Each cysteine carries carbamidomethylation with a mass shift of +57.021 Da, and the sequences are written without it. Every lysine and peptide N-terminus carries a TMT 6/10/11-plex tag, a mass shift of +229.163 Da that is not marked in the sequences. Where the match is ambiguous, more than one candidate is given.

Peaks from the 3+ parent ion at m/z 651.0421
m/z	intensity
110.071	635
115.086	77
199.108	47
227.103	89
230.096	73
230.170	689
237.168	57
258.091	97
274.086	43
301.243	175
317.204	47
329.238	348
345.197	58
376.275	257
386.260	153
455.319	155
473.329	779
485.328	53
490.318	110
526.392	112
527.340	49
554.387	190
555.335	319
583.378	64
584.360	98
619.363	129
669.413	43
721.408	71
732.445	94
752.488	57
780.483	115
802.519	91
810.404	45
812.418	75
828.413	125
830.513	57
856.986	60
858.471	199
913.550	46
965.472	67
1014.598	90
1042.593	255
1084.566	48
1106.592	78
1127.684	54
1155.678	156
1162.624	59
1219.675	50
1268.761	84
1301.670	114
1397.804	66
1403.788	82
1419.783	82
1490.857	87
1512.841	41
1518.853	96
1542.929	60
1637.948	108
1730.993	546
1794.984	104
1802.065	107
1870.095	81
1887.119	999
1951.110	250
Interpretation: DKQM(ox)ELLENK
Assignment confidence: fairly high, 90%
Modifications: oxidation on M4; Theoretical neutral mass: 1950.1064 Da; Intensity explained: 26%; Cleavages seen: 7 of 9; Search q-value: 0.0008; Protein's organism: Homo sapiens; Residues the ladder does not order: K2-Q3, M4-E5
Peak labels:
110.071	635	unknown
115.086	77	unknown
199.108	47	unknown
227.103	89	unknown
230.096	73	unknown
230.170	689	cleaved tag
237.168	57	unknown
258.091	97	unknown
274.086	43	unknown
301.243	175	unknown
317.204	47	a1
329.238	348	unknown
345.197	58	b1
376.275	257	y1
386.260	153	unknown
455.319	155	unknown
473.329	779	unknown
485.328	53	unknown
490.318	110	y2
526.392	112	unknown
527.340	49	unknown
554.387	190	unknown
555.335	319	unknown
583.378	64	unknown
584.360	98	unknown
619.363	129	y3
669.413	43	unknown
721.408	71	unknown
732.445	94	y4
752.488	57	unknown
780.483	115	unknown
802.519	91	a3
810.404	45	unknown
812.418	75	unknown
828.413	125	unknown
830.513	57	b3
856.986	60	unknown
858.471	199	unknown
913.550	46	b4-CH4SO
965.472	67	unknown
1014.598	90	unknown
1042.593	255	b5-CH4SO
1084.566	48	unknown
1106.592	78	b5
1127.684	54	unknown
1155.678	156	b6-CH4SO
1162.624	59	unknown
1219.675	50	b6
1268.761	84	b7-CH4SO
1301.670	114	unknown
1397.804	66	b8-CH4SO
1403.788	82	unknown
1419.783	82	unknown
1490.857	87	unknown
1512.841	41	unknown
1518.853	96	unknown
1542.929	60	y9-CH4SO
1637.948	108	unknown
1730.993	546	unknown
1794.984	104	unknown
1802.065	107	unknown
1870.095	81	unknown
1887.119	999	unknown
1951.110	250	parent

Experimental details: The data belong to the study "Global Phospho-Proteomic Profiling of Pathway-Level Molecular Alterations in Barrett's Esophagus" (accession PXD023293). In terms of species, the sample is from Homo sapiens. The peptides come from proteins digested with trypsin. The peptides were measured on Q Exactive HF-X. The peak lists were processed by MaxQuant, which moves fragments of known charge to their 1+ m/z.